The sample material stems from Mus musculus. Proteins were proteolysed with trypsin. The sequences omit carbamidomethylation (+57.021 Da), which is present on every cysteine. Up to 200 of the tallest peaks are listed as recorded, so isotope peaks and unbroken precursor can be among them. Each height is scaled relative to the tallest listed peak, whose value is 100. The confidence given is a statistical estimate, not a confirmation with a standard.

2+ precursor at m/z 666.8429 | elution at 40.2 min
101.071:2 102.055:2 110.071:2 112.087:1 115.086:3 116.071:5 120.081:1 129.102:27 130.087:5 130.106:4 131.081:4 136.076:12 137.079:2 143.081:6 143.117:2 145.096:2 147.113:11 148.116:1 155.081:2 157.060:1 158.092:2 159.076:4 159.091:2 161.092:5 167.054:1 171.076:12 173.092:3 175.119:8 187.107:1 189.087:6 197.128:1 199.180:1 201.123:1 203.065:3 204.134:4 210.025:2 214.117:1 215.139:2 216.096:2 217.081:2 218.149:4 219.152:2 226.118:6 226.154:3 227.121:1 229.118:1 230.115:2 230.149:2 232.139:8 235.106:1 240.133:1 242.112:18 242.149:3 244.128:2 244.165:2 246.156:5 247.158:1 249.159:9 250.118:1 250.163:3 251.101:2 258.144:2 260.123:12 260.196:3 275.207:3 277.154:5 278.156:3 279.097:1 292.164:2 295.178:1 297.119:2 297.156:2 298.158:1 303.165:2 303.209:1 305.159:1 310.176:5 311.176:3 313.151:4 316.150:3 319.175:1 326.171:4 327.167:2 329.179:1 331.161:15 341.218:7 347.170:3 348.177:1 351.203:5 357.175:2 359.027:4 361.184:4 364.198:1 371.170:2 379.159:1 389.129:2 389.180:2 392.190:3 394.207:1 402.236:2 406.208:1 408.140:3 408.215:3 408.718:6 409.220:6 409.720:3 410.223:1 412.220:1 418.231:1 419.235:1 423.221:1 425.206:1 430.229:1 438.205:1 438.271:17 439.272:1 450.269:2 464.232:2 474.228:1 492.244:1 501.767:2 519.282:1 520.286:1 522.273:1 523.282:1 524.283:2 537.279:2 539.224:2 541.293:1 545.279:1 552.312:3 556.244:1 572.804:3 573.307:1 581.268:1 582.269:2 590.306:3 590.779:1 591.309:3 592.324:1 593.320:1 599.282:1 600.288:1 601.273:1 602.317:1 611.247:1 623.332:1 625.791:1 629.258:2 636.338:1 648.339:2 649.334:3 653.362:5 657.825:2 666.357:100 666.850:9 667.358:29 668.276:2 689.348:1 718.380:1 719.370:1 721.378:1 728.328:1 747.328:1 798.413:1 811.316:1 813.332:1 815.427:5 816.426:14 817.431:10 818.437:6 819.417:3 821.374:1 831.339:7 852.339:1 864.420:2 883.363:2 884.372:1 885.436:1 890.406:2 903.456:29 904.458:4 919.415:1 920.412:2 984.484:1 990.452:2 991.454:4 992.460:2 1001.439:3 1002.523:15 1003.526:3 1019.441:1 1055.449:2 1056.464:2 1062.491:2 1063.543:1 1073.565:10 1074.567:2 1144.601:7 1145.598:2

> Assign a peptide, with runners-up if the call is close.
STAAVSYTNYKK (very high, 99%)

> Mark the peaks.
y1 147.113, y2 275.207, y3 438.271, y4 552.312, y5 653.362, y6 816.426, y6^2 408.718, y7 903.456, y8 1002.523, y8^2 501.767, y9 1073.565, y9^2 537.279, y10 1144.601, y10^2 572.804, y11^2 623.332, b2 189.087, b3 260.123, b4 331.161, b5 430.229, y1-H2O 129.102, y1-NH3 130.087, y5-NH3 636.338, y6-H2O 798.413, y7-H2O 885.436, b2-H2O 171.076, b3-H2O 242.112, b4-H2O 313.151, b5-H2O 412.220, a2 161.092, a4 303.165, a5 402.236, internal-AA-CO 115.086, internal-AA 143.081, internal-TA-CO 145.096, internal-TA-H2O 155.081, internal-TA 173.092, internal-VS 187.107, internal-TN 216.096, internal-TAA-H2O 226.118, internal-AVS-H2O 240.133, internal-AAV 242.149, internal-TAA 244.128, internal-SY 251.101, internal-AVS 258.144, internal-YK 292.164, internal-AAVS 329.179, internal-YTN 379.159, internal-NYK 406.208, imm. Y 136.076, y1-H2O iso1 130.106, imm. Y iso1 137.079, y1 iso1 148.116, internal-TAA-H2O iso1 227.121, y6^2 iso1 409.220, y6^2 iso2 409.720, y6^2 iso3 410.223, y3 iso1 439.272, y10^2 iso1 573.307, y6 iso1 817.431, y6 iso2 818.437, y7 iso1 904.458, y8 iso1 1003.526, y9 iso1 1074.567, y10 iso1 1145.598

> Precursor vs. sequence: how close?
Error in ppm: -0.7 (calculated m/z 666.8433).